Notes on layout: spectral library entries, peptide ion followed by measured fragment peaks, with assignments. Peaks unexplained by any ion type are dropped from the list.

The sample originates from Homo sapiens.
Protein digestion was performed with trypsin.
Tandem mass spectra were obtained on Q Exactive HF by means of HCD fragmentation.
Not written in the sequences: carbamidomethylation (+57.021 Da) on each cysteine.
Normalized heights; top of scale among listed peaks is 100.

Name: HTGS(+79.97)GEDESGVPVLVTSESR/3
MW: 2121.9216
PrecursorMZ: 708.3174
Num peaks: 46
169.134 27 int. VP-CO
175.120 2 y1+
185.166 2 int. VL-CO
197.129 25 int. VP
201.124 4 int. VT
213.161 2 int. VL
239.115 2 b2+
245.078 2 int. ED
262.152 6 y2+
310.214 15 int. PVL
333.629 2 b7-H3PO4++
365.158 2 b4-H3PO4+
391.195 2 y3+
409.282 4 int. VPVL
447.139 1 b8++
478.227 7 y4+
481.650 3 b9-H2O++
485.274 2 y9-H2O++
494.279 49 y9++
510.161 6 b10-H2O++
568.701 3 b11++
579.275 28 y5+
617.227 3 b12++
649.200 4 b6+
666.249 2 b7-H3PO4+
666.762 2 b13++
678.344 34 y6+
764.227 7 b7+
791.429 44 y7+
795.293 2 b8-H3PO4+
890.497 10 y8+
893.271 5 b8+
939.347 12 b10-H3PO4+
962.292 2 b9-H2O+
969.540 2 y9-H2O+
970.525 2 y9-NH3+
980.303 2 b9+
987.550 100 y9+
1019.314 16 b10-H2O+
1037.324 31 b10+
1038.416 22 b11-H3PO4+
1108.398 8 a11+
1118.383 6 b11-H2O+
1136.393 41 b11+
1143.641 2 y11+
1332.515 4 b13+
Certainty: good, 95%

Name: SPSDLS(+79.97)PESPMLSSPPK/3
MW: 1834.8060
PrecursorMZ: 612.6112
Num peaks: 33
129.103 17 y1-H2O+
130.087 6 y1-NH3+
147.113 13 y1+
157.098 31 a2+
175.072 7 int. SS
185.093 23 b2+
201.107 15 int. PM-CO
226.156 6 y2-H2O+
227.104 9 int. PE
229.102 21 int. PM
244.166 24 y2+
300.119 6 int. PSD
323.209 9 y3-H2O+
341.219 100 y3+
342.186 10 int. PML
385.210 6 int. LSSP
387.152 10 b4+
428.252 18 y4+
428.735 88 y8++
472.250 14 y9++
482.226 20 b5-H2O+
500.237 7 b5+
515.284 54 y5+
569.258 32 b6-H3PO4+
628.369 73 y6+
759.408 38 y7+
795.354 27 b8-H3PO4+
856.463 77 y8+
882.387 21 b9-H3PO4+
893.329 9 b8+
943.495 33 y9+
962.354 24 b9-H2O+
1110.479 6 b11-H3PO4+
Certainty: firm, 98%

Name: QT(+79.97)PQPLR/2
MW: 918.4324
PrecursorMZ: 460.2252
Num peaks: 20
158.093 4 y1-NH3+
175.120 28 y1+
212.104 13 b2-H3PO4+
226.119 16 int. PQ
288.204 4 y2+
293.054 4 b2-NH3+
297.175 10 y5-NH3++
305.688 27 y5++
309.157 21 b3-H3PO4+
310.081 6 b2+
347.207 7 y6-H3PO4++
368.230 7 y3-NH3+
385.257 100 y3+
407.133 6 b3+
411.236 11 prec-H3PO4++
451.220 20 prec-H2O++
496.289 5 y4-NH3+
513.316 11 y4+
610.370 61 y5+
693.407 14 y6-H3PO4+
Certainty: firm, 99%

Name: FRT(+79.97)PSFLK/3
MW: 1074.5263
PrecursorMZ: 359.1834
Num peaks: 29
120.081 100 imm F
129.103 31 y1-H2O+
130.087 26 y1-NH3+
147.113 46 y1+
194.112 10 b3-H3PO4++
204.137 6 y3++
233.166 6 int. FL-CO
235.108 7 int. SF
243.100 10 b3++
260.198 27 y2+
261.161 6 int. FL
286.153 9 b5-H3PO4++
287.151 18 b2-NH3+
296.180 24 y5++
304.178 79 b2+
326.137 5 b5-H2O++
337.699 8 y6-H3PO4++
338.124 5 int. RT(+79.97)
387.215 27 b3-H3PO4+
407.267 30 y3+
415.749 15 y7-H3PO4++
464.738 5 y7++
476.288 7 y4-H2O+
485.194 7 b3+
494.299 32 y4+
571.300 16 b5-H3PO4+
591.351 16 y5+
651.267 9 b5-H2O+
718.370 5 b6-H3PO4+
Certainty: firm, 99%

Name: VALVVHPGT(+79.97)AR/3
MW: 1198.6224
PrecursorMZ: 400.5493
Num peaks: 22
110.072 40 imm H
143.119 47 a2+
157.134 10 int. AL-CO
171.113 29 b2+
175.120 27 y1+
185.129 14 int. AL
185.166 13 int. LV-CO
213.161 11 int. LV
237.136 18 int. VH
246.157 19 y2+
284.198 26 b3+
310.668 27 y6-H3PO4++
359.656 9 y6++
360.203 11 y7-H3PO4++
409.737 19 y8-H3PO4++
466.279 30 y9-H3PO4++
483.269 100 y5-H3PO4+
501.797 21 y10-H3PO4++
515.268 9 y9++
581.246 24 y5+
620.329 22 y6-H3PO4+
719.397 16 y7-H3PO4+
Certainty: firm, 99%